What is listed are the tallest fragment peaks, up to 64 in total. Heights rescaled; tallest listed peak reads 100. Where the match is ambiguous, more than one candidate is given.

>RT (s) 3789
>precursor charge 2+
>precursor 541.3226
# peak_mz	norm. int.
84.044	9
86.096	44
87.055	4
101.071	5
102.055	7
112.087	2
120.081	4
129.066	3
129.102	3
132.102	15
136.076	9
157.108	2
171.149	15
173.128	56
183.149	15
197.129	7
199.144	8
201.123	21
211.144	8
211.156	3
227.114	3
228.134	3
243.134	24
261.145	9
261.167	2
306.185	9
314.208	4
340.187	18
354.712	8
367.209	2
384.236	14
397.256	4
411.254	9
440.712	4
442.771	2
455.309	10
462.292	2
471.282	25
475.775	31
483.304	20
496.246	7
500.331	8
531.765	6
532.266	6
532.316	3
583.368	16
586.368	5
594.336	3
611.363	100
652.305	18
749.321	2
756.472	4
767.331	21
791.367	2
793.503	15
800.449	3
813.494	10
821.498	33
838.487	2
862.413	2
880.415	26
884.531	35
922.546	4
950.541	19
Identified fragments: 132.10 is y1 +L, 261.15 is y2 +E, 471.28 is y4 +PL, 384.24 is b3 +RVQ, 483.30 is b4 +V, 611.36 is b5 +Q, 306.19 is b5 2+, 354.71 is b6 2+ +P, 821.50 is b7 +L, 411.25 is b7 2+, 950.54 is b8 +E, 475.78 is b8 2+, 243.13 is y2-H2O, 367.21 is b3-NH3, 594.34 is b5-NH3, 455.31 is a4, 583.37 is a5, 793.50 is a7, 922.55 is a8, 532.32 is precursor-H2O 2+, 183.15 is int. PL-CO, 211.14 is int. PL, 228.13 is int. VQ, 340.19 is int. PLE, 84.04 is Imm-E-H2O, 86.10 is Imm-L/I, 101.07 is Imm-Q, 102.06 is Imm-E, 112.09 is Imm-R-NH3
Call: RVQVQPLEL - high, 99%
Modified residues: none
Mass error: +1.4 ppm
Explained intensity: 60%
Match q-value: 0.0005
Precursor neutral mass: 1080.631 Da
Probably co-isolated: VVAGGLGRQLL [z=2] - 199.14 is b2, 586.37 is y5, 756.47 is y7, 813.49 is y8, 838.49 is b9, 884.53 is y9

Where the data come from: The sample material stems from Homo sapiens. Sample conditions: run type: fraction series; strain: SK-N-MC expressing HLA-A*02:01; material: cells; health: Ewing sarcoma; treatment: interferon gamma; dose: 100 IU/mL; time: 24 h; extract: HLA class I peptides (bb7.2 immunoprecipitation); fraction: 2. Protease digestion: not performed. Instrument and fragmentation method: Orbitrap Fusion, HCD.